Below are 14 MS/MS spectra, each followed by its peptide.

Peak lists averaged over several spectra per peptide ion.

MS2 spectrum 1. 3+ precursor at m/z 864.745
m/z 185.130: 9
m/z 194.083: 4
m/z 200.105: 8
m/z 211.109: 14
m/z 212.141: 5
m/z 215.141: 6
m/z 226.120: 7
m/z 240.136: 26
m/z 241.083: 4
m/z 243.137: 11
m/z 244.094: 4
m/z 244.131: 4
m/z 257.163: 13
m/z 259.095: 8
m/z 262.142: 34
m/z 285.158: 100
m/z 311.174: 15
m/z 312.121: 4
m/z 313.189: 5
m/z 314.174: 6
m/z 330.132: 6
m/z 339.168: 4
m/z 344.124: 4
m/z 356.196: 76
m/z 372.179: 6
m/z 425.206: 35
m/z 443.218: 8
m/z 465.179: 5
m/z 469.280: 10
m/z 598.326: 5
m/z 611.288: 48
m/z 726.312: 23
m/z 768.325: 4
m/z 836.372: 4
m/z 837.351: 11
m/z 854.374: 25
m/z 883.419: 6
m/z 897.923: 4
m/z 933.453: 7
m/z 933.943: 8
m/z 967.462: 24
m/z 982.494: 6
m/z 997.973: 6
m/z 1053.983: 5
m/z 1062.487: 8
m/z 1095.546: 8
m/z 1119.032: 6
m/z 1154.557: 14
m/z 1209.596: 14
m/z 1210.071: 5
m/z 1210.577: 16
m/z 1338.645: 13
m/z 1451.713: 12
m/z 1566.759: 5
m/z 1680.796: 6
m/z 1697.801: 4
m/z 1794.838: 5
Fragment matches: 185.130 -> internal AL, 200.105 -> internal QA, 215.141 -> internal LE-CO, 241.083 -> internal EE-H2O, 243.137 -> internal LE, 244.094 -> internal EN, 244.131 -> y2-H2O, 257.163 -> a2, 259.095 -> internal EE, 262.142 -> y2, 285.158 -> b2, 312.121 -> internal EEA-H2O, 313.189 -> internal QAL, 314.174 -> internal ALE, 330.132 -> internal EEA, 339.168 -> b3-NH3, 344.124 -> internal NND, 356.196 -> b3, 372.179 -> internal LEE, 425.206 -> y3, 443.218 -> internal ALEE, 465.179 -> internal DWY, 469.280 -> b4, 598.326 -> b5, 611.288 -> y4, 726.312 -> y5, 836.372 -> y6-H2O, 837.351 -> y6-NH3, 854.374 -> y6, 897.923 -> y14++, 933.453 -> y15++, 933.943 -> y15++ isotope, 967.462 -> y7, 982.494 -> b17-H2O++, 997.973 -> y16++, 1053.983 -> y17-NH3++, 1062.487 -> y17++, 1095.546 -> y8, 1119.032 -> y18++, 1154.557 -> y19++, 1209.596 -> y9, 1210.071 -> y20-NH3++, 1338.645 -> y10, 1451.713 -> y11, 1566.759 -> y12, 1680.796 -> y13, 1794.838 -> y14
Putative peptide: [Carbamidomethyl]-VQALEEANNDLENKIQDWYDK
Confidence: 0.99
PTMs: carbamidomethylation on the N-terminus
Explained intensity: 86%
Order not shown by the fragments: V1-Q2, D20-K21

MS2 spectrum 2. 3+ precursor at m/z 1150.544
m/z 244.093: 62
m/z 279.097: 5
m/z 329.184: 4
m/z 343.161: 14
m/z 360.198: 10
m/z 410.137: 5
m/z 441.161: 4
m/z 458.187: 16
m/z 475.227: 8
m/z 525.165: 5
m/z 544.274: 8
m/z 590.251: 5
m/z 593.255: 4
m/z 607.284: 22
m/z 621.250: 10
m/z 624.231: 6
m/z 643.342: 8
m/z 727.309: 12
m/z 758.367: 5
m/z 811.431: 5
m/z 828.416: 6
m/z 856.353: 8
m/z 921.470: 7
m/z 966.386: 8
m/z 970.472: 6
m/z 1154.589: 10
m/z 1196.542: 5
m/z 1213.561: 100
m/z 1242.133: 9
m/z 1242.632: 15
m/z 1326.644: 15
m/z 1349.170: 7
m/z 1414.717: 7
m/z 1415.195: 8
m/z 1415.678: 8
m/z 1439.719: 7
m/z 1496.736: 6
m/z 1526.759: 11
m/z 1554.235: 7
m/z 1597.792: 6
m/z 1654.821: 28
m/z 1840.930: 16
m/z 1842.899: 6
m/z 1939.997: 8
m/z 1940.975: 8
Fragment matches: 279.097 -> internal DY, 329.184 -> internal GASL, 360.198 -> y3, 475.227 -> y4, 590.251 -> y5, 607.284 -> y10++, 727.309 -> y6, 856.353 -> y7, 1196.542 -> y10-NH3, 1213.561 -> y10, 1242.133 -> y23++, 1242.632 -> y23++ isotope, 1326.644 -> y11, 1349.170 -> y25++, 1439.719 -> y12, 1526.759 -> y13, 1597.792 -> y14, 1654.821 -> y15, 1840.930 -> y17, 1939.997 -> y18, 1940.975 -> y18 isotope
Putative peptide: [Succinyl]-QVDYM[Oxidation]DVSTQQVVSVGASLIPFLEHDDANR
Confidence: 0.99
PTMs: succinylation on the N-terminus and oxidation on M5
Explained intensity: 57%
From protein: DNA-directed RNA polymerase subunit beta (rpoB, P0A8V2)
Protein positions: 649-678
Order not shown by the fragments: Q1-M5, D6-V7, S8-V12, S14-V15, P21-L23, A28-R30

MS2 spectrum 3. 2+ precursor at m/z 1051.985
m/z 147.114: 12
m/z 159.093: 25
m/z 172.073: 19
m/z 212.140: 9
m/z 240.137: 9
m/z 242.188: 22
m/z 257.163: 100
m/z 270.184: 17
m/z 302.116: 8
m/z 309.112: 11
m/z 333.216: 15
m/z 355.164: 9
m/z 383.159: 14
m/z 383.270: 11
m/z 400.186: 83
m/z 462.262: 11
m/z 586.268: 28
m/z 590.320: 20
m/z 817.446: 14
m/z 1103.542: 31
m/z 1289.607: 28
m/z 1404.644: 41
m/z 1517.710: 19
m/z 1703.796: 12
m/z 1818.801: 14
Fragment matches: 147.114 -> y1, 159.093 -> imm(W), 172.073 -> b1, 257.163 -> a2, 302.116 -> internal DW, 333.216 -> y3, 383.159 -> b3-NH3, 400.186 -> b3, 462.262 -> y4, 586.268 -> b4, 590.320 -> y5, 817.446 -> y7, 1103.542 -> y10, 1289.607 -> y12, 1404.644 -> y13, 1517.710 -> y14, 1703.796 -> y15
Putative peptide: [Carbamidomethyl]-NIDWLDGEGNDQVQESVK
Confidence: 0.98
PTMs: carbamidomethylation on the N-terminus
Explained intensity: 82%
From protein: Respiratory nitrate reductase 1 alpha chain (narG, P09152)
Protein positions: 1230-1247
Order not shown by the fragments: I2-D3, G7-E8, G9-D11, Q12-V13, S16-V17

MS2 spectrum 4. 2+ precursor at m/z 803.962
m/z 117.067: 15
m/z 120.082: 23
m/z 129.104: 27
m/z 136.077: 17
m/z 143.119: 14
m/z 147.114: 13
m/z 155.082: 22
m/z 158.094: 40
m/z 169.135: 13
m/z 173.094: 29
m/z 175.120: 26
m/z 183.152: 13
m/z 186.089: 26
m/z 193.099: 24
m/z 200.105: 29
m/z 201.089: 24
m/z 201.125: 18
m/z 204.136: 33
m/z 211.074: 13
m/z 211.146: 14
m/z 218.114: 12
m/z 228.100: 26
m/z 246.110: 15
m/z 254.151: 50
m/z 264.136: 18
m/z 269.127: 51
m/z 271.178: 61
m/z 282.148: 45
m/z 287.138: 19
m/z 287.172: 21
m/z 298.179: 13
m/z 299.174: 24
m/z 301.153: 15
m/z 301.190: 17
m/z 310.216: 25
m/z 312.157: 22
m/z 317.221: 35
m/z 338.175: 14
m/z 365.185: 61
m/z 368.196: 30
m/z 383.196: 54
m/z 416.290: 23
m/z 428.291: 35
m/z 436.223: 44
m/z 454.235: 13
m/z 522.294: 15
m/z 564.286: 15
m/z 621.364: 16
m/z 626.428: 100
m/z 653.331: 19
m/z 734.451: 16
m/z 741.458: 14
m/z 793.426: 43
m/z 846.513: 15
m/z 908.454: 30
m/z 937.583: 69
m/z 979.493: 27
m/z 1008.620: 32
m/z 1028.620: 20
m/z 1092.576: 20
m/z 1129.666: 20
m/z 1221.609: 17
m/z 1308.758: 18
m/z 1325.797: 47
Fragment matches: 129.104 -> y1-H2O, 147.114 -> y1, 158.094 -> a1, 186.089 -> b1, 204.136 -> y2, 271.178 -> a2, 282.148 -> b2-NH3, 299.174 -> b2, 301.153 -> internal TAQ, 310.216 -> internal PIV, 312.157 -> internal PVD, 317.221 -> y3, 368.196 -> internal AQAP, 383.196 -> b3-NH3, 416.290 -> y4, 454.235 -> b4-NH3, 522.294 -> internal PVDPI, 621.364 -> internal PVDPIV, 626.428 -> y6, 653.331 -> b6-NH3, 741.458 -> y7, 937.583 -> y9, 1008.620 -> y10, 1308.758 -> y13
Putative peptide: [Carbamidomethyl]-QLTAQAPVDPIVLGK
Confidence: 0.99
PTMs: carbamidomethylation on the N-terminus
Explained intensity: 44%
From protein: Ribosome maturation factor RimM (rimM, P0A7X6)
Protein positions: 4-18
Order not shown by the fragments: T3-Q5, P7-V8, P10-I11

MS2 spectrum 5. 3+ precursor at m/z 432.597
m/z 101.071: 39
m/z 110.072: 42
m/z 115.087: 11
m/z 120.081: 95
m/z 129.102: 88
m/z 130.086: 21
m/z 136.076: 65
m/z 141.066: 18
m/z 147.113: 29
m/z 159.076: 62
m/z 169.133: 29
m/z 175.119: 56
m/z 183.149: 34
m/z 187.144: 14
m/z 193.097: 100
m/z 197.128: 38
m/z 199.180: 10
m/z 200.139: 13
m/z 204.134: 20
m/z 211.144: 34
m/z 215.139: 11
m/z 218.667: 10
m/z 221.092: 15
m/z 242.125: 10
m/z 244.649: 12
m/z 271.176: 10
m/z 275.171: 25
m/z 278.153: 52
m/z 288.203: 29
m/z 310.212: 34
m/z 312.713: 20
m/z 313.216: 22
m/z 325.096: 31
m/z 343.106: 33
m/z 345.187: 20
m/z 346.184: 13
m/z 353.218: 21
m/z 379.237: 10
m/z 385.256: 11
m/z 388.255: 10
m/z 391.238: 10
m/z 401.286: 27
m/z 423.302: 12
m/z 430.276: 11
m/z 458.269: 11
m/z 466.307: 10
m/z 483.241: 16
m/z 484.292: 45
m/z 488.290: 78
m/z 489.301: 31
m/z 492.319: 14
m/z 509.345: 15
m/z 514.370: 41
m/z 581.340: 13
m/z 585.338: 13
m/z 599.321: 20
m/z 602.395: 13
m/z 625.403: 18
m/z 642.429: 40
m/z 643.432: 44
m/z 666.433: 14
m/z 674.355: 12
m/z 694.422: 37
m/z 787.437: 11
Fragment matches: 129.102 -> y1-H2O, 130.086 -> y1-NH3, 147.113 -> y1, 200.139 -> b2, 244.649 -> y4++, 278.153 -> y2, 379.237 -> b4-NH3, 391.238 -> y3, 488.290 -> y4, 489.301 -> y4 isotope, 492.319 -> b5-NH3, 509.345 -> b5, 674.355 -> y5, 787.437 -> y6
Putative peptide: AKPVLLE[Carbamidomethyl]PIMK
Confidence: 0.98
PTMs: carbamidomethylation on E7
Explained intensity: 22%
From protein: Elongation factor G (fusA, P0A6M8)
Protein positions: 608-618
Order not shown by the fragments: A1-K2, P3-L5

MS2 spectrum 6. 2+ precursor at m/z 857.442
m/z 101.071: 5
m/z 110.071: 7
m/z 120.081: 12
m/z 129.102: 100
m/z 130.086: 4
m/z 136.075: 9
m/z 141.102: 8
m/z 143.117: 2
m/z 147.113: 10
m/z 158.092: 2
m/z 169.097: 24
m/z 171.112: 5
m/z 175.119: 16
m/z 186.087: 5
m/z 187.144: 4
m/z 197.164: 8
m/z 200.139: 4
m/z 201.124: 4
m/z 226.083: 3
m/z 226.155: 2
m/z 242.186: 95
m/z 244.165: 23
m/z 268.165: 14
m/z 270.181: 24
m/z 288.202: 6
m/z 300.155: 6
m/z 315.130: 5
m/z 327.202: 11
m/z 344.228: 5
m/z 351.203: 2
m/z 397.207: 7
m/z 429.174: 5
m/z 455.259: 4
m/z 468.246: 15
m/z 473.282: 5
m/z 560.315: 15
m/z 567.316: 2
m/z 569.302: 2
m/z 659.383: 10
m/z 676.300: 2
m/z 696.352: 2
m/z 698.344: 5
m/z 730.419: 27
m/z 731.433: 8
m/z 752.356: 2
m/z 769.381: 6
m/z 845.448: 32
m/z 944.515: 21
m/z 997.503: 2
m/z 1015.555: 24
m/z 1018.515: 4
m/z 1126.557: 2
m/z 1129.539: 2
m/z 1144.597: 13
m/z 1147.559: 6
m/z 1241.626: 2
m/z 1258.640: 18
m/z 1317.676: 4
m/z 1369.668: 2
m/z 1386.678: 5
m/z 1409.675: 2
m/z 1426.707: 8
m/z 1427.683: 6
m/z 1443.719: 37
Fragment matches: 101.071 -> imm(Q), 130.086 -> a1, 158.092 -> y1-NH3, 175.119 -> y1, 288.202 -> y2, 300.155 -> internal EAV, 315.130 -> internal NEA, 429.174 -> internal GQNE, 473.282 -> y4, 560.315 -> y5, 659.383 -> y6, 730.419 -> y7, 731.433 -> y7 isotope, 752.356 -> b7-H2O, 845.448 -> y8, 944.515 -> y9, 1015.555 -> y10, 1144.597 -> y11, 1258.640 -> y12, 1369.668 -> y13-NH3, 1443.719 -> y14
Putative peptide: [Carboxymethyl]-VIGQNEAVDAVSNAIR
Confidence: 0.99
PTMs: carboxymethylation on the N-terminus
Explained intensity: 36%
From protein: Chaperone protein ClpB (clpB, P63284)
Protein positions: 570-585
Order not shown by the fragments: V1-I2, G3-Q4, N13-A14

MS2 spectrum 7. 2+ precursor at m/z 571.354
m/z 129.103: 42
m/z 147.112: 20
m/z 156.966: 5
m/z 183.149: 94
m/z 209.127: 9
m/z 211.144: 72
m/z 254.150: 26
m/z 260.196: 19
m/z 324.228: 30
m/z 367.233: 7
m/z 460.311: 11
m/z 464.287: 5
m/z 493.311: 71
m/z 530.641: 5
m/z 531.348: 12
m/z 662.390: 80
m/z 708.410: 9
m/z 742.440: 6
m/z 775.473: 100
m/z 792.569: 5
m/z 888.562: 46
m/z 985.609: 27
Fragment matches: 129.103 -> a1, 147.112 -> y1, 183.149 -> internal PL-CO, 211.144 -> internal PL, 254.150 -> b2, 260.196 -> y2, 324.228 -> internal PLL, 367.233 -> b3, 460.311 -> y4, 493.311 -> y9++, 531.348 -> y5, 662.390 -> y6, 775.473 -> y7, 888.562 -> y8, 985.609 -> y9
Putative peptide: [Carbamyl]-LPLLMATVLK
Confidence: 0.99
PTMs: carbamylation on the N-terminus
Explained intensity: 94%
From protein: NADPH-dependent curcumin reductase (curA, P76113)
Protein positions: 265-274
Order not shown by the fragments: T7-V8

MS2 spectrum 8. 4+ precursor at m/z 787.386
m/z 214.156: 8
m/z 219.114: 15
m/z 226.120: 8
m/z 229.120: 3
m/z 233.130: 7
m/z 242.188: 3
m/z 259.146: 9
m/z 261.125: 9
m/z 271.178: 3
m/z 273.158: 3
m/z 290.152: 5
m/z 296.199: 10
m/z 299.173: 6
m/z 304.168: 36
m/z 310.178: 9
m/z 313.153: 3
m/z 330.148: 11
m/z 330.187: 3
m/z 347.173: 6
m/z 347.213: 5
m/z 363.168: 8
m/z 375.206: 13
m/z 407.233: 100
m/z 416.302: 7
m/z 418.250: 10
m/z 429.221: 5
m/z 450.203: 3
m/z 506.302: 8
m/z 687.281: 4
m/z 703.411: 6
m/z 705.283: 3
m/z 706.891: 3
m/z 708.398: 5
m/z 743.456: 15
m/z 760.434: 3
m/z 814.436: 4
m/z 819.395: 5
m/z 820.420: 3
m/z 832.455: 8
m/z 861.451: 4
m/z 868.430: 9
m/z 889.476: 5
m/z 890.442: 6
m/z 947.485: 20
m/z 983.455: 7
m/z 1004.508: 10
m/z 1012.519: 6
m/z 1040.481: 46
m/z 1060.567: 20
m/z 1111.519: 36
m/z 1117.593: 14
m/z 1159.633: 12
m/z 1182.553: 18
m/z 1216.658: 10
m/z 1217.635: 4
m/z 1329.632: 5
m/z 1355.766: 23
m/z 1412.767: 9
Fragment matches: 219.114 -> internal FA, 229.120 -> internal ID, 233.130 -> internal PY-CO, 261.125 -> internal PY, 290.152 -> internal FAA, 304.168 -> internal GVF, 310.178 -> y2, 347.173 -> internal FAAG, 375.206 -> internal GVFA, 407.233 -> y3, 506.302 -> y4, 708.398 -> y6, 868.430 -> y7, 983.455 -> y8, 1040.481 -> y9, 1111.519 -> y10, 1182.553 -> y11, 1329.632 -> y12
Putative peptide: M[Oxidation]GEIIIDAKCETNVKGVFAAGDC[Carbamidomethyl]TTVPYK
Confidence: 0.90
PTMs: oxidation on M1 and carbamidomethylation on C23
Explained intensity: 53%
From protein: Alkyl hydroperoxide reductase subunit F (ahpF, P35340)
Protein positions: 467-495
Order not shown by the fragments: M1-V17, Y28-K29

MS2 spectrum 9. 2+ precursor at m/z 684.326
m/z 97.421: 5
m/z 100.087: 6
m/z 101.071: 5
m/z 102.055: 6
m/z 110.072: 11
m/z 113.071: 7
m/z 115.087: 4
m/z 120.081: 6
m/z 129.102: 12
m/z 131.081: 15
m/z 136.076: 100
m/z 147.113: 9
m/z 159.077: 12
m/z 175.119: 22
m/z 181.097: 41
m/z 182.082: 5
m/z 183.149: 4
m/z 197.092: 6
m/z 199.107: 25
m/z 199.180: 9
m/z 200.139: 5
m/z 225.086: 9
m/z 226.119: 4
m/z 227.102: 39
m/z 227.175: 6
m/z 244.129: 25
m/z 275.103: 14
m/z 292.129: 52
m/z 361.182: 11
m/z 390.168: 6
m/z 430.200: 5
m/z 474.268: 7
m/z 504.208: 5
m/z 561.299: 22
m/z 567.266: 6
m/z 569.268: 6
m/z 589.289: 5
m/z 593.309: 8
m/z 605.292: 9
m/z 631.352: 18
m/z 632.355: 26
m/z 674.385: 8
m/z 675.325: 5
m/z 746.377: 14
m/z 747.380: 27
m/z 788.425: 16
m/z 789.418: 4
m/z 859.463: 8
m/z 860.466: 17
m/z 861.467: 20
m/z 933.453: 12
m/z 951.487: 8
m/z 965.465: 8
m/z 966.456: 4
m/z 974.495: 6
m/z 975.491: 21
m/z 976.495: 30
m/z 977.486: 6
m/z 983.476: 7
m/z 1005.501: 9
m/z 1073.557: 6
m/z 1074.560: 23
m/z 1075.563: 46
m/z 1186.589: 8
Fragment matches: 102.055 -> imm(E), 131.081 -> a2, 136.076 -> imm(Y), 159.077 -> b2, 175.119 -> y1, 361.182 -> y3, 474.268 -> y4, 561.299 -> y5, 605.292 -> y10++, 674.385 -> y6, 675.325 -> prec-H2O++, 788.425 -> y7, 789.418 -> y7 isotope, 965.465 -> y8-H2O, 966.456 -> y8-NH3, 983.476 -> y8
Putative peptide: GTPEY[Dioxidation]NISLGER
Confidence: 0.99
PTMs: dioxidation on Y5
Explained intensity: 28%
From protein: Peptidoglycan-associated lipoprotein (pal, P0A912)
Protein positions: 113-124
Order not shown by the fragments: G1-T2, P3-E4, G10-E11

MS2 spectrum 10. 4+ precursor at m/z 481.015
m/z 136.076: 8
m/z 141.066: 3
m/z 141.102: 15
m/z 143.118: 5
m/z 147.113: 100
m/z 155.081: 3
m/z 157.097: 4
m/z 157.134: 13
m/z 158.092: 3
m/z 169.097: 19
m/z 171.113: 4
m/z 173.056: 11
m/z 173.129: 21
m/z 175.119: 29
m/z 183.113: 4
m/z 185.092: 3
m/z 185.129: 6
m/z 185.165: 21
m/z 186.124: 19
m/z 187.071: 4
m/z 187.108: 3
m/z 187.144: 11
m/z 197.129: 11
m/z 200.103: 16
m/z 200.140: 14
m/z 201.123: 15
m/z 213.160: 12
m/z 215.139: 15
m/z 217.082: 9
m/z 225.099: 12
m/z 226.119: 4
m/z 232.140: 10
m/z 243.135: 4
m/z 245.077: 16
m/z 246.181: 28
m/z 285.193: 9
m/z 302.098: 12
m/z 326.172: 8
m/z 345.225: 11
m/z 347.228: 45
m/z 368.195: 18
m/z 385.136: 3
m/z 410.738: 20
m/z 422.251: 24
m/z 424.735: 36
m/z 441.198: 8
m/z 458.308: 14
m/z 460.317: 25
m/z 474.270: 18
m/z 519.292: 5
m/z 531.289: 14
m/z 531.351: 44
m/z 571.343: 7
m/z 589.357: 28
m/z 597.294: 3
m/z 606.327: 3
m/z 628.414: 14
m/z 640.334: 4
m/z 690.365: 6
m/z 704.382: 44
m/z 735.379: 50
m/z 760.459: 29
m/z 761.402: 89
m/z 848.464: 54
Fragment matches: 147.113 -> y1, 157.097 -> b1, 173.056 -> internal GD, 173.129 -> internal TV-CO, 183.113 -> internal TV-H2O, 185.092 -> internal PS, 185.165 -> internal IV-CO, 187.144 -> internal IT-CO, 197.129 -> internal IT-H2O, 201.123 -> internal TV, 213.160 -> internal IV, 215.139 -> internal IT, 217.082 -> internal SE, 243.135 -> internal EI, 245.077 -> internal DE, 246.181 -> y2, 285.193 -> b2, 302.098 -> internal GDE, 347.228 -> y3, 368.195 -> b6++, 422.251 -> b3, 424.735 -> b7++, 460.317 -> y4, 474.270 -> b8++, 531.289 -> b9++, 571.343 -> y5-H2O, 589.357 -> y5, 640.334 -> internal PSEIVN, 704.382 -> y6, 735.379 -> b6, 761.402 -> y7, 848.464 -> b7
Putative peptide: [Carbamidomethyl]-VKHPSEIVNVGDEITVK
Confidence: 0.95
PTMs: carbamidomethylation on the N-terminus
Explained intensity: 68%
From protein: Small ribosomal subunit protein bS1 (rpsA, P0AG67)
Protein positions: 228-244
Order not shown by the fragments: P4-E6

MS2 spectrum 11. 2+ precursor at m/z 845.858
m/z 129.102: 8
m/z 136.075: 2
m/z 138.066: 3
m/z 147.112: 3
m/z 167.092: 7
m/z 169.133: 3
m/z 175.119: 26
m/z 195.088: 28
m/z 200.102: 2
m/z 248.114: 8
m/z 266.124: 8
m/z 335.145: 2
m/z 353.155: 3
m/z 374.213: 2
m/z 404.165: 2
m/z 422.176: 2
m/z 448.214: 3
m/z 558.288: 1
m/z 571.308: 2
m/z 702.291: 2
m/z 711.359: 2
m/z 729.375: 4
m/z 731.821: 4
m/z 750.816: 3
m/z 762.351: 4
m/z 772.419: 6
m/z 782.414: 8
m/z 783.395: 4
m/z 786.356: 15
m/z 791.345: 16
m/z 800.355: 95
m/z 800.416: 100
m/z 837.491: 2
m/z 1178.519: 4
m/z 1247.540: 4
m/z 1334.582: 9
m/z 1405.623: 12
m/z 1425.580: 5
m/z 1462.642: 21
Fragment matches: 167.092 -> a2, 175.119 -> y1, 195.088 -> b2, 248.114 -> b3-H2O, 266.124 -> b3, 335.145 -> b4-H2O, 353.155 -> b4, 404.165 -> internal GVSC[Carbamidomethyl], 448.214 -> y4, 1425.580 -> y14
Putative peptide: HGASCPVGMGVSC[Carbamidomethyl]SADR
Confidence: 0.90
PTMs: carbamidomethylation on C13
Explained intensity: 21%
Order not shown by the fragments: H1-G2, C5-C13, S14-D16

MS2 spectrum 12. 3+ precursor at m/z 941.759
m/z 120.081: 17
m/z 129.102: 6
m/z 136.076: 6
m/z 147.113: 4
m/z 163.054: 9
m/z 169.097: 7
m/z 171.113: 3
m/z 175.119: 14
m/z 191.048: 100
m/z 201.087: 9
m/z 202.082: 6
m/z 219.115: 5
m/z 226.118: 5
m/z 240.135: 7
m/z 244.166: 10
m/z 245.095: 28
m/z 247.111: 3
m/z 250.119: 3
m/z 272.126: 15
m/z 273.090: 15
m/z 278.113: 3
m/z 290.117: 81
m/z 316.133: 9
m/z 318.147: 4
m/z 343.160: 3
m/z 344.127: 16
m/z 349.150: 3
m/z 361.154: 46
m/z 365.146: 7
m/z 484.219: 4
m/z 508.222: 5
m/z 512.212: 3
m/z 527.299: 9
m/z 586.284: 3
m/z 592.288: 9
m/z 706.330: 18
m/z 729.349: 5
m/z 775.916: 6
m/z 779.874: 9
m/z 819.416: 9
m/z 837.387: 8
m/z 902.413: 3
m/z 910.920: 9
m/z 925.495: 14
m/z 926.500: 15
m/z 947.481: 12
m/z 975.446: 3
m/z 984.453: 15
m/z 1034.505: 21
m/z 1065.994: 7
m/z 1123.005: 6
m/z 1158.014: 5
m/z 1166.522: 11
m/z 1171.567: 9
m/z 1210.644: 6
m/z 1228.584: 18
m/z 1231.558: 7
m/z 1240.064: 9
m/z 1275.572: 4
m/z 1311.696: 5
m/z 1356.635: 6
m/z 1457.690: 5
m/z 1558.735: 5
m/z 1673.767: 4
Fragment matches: 120.081 -> imm(F), 136.076 -> imm(Y), 175.119 -> y1, 349.150 -> internal FSN, 361.154 -> internal C[Carbamidomethyl]TV, 365.146 -> internal SNY, 512.212 -> internal FSNY, 586.284 -> y10++, 592.288 -> y5, 706.330 -> y6, 729.349 -> y13++, 779.874 -> y14++, 819.416 -> y7, 837.387 -> y15++, 902.413 -> y16-NH3++, 910.920 -> y16++, 947.481 -> y8, 975.446 -> y17-H2O++, 984.453 -> y17++, 1034.505 -> y9, 1065.994 -> y18++, 1123.005 -> y19++, 1158.014 -> y20-NH3++, 1166.522 -> y20++, 1171.567 -> y10, 1228.584 -> y11, 1231.558 -> y21-NH3++, 1240.064 -> y21++, 1356.635 -> y12, 1457.690 -> y13, 1558.735 -> y14, 1673.767 -> y15
Putative peptide: [Carbamyl]-MVAFSNYFFDTTQGHSQINGC[Carbamidomethyl]TVR
Confidence: 0.99
PTMs: carbamylation on the N-terminus and carbamidomethylation on C21
Explained intensity: 43%
From protein: Tryptophanase (tnaA, P0A853)
Protein positions: 128-151
Order not shown by the fragments: M1-A3, G20-V23

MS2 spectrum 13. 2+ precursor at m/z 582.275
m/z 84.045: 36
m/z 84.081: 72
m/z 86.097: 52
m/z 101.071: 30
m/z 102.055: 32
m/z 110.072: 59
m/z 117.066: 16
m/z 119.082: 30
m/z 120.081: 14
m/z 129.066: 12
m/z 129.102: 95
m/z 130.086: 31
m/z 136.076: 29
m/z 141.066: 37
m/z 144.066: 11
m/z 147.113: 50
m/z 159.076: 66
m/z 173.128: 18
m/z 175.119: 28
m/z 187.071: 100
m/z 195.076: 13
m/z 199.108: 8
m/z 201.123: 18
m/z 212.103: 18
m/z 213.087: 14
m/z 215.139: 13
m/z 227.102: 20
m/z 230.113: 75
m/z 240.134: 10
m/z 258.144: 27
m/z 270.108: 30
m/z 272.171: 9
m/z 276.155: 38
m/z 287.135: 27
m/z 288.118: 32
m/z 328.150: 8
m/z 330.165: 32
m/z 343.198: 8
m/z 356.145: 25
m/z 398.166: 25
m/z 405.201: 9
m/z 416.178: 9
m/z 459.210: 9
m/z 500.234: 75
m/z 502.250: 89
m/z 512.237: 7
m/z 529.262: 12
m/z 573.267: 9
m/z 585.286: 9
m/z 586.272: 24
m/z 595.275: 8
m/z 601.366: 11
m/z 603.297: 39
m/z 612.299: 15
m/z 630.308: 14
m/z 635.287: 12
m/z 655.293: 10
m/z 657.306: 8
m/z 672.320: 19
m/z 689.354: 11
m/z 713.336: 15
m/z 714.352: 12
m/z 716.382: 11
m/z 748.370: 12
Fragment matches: 84.045 -> imm(E-H2O), 84.081 -> imm(K-NH3), 86.097 -> imm(L/I), 101.071 -> imm(Q), 102.055 -> imm(E), 129.102 -> y1-H2O, 130.086 -> y1-NH3, 147.113 -> y1, 159.076 -> a2, 187.071 -> b2, 258.144 -> y2-H2O, 270.108 -> b3-H2O, 276.155 -> y2, 288.118 -> b3, 328.150 -> internal TPE, 356.145 -> internal PEE, 398.166 -> b4-H2O, 405.201 -> y3, 416.178 -> b4, 502.250 -> y4, 573.267 -> prec-H2O++, 585.286 -> y5-H2O, 586.272 -> y5-NH3, 603.297 -> y5, 748.370 -> y6
Putative peptide: GETQL[Dioxidation]TPEEK
Confidence: 0.99
PTMs: dioxidation on L5
Explained intensity: 55%
From protein: DNA-directed RNA polymerase subunit beta (rpoB, P0A8V2)
Protein positions: 891-900
Order not shown by the fragments: G1-E2

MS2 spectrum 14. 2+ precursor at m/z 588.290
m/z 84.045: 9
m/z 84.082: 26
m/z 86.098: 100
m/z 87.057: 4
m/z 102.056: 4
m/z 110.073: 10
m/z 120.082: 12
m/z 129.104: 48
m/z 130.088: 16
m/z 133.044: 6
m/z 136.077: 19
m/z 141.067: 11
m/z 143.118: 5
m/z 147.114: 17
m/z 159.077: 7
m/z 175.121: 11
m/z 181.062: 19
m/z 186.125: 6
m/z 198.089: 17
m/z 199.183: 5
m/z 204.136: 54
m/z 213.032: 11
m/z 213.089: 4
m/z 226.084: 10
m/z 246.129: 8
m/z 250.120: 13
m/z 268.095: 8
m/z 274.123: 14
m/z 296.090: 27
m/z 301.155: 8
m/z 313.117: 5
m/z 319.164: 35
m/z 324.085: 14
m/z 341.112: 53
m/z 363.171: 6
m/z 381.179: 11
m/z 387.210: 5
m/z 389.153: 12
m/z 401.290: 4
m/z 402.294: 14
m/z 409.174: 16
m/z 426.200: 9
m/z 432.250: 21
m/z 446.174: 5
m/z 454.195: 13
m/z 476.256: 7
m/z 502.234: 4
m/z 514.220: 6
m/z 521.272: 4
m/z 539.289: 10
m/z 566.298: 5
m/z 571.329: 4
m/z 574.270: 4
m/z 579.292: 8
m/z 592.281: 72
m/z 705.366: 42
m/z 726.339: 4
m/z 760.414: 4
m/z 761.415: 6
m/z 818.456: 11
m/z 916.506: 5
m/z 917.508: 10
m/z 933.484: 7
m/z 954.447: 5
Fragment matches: 84.045 -> imm(Q-NH3), 84.082 -> imm(K-NH3), 86.098 -> imm(L/I), 129.104 -> y1-H2O, 130.088 -> y1-NH3, 133.044 -> imm(C(cam)), 147.114 -> y1, 186.125 -> y2-H2O, 204.136 -> y2, 226.084 -> b2-NH3, 246.129 -> internal IC[Carbamidomethyl]-CO, 274.123 -> internal IC[Carbamidomethyl], 301.155 -> y3-H2O, 319.164 -> y3, 341.112 -> b3-NH3, 387.210 -> internal LIC[Carbamidomethyl], 389.153 -> internal C[Carbamidomethyl]LD, 432.250 -> y4, 446.174 -> internal C[Carbamidomethyl]LDG, 454.195 -> b4-NH3, 502.234 -> internal DLIC[Carbamidomethyl], 566.298 -> b5-H2O, 574.270 -> y5-H2O, 579.292 -> prec-H2O++, 592.281 -> y5, 705.366 -> y6, 818.456 -> y7, 933.484 -> y8, 954.447 -> b8-H2O
Putative peptide: [Carbamidomethyl]-QGDLIC[Carbamidomethyl]LDGK
Confidence: 0.90
Alternative assignments: QGD[Carbamidomethyl]LIC[Carbamidomethyl]LDGK (0.05)
These differ only in where the modification sits.
PTMs: carbamidomethylation on the N-terminus and carbamidomethylation on C6
Explained intensity: 66%
From protein: Succinate--CoA ligase [ADP-forming] subunit beta (sucC, P0A836)
Protein positions: 206-215
Order not shown by the fragments: Q1-G2

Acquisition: Sample origin: Escherichia coli. Fragmentation used: HCD.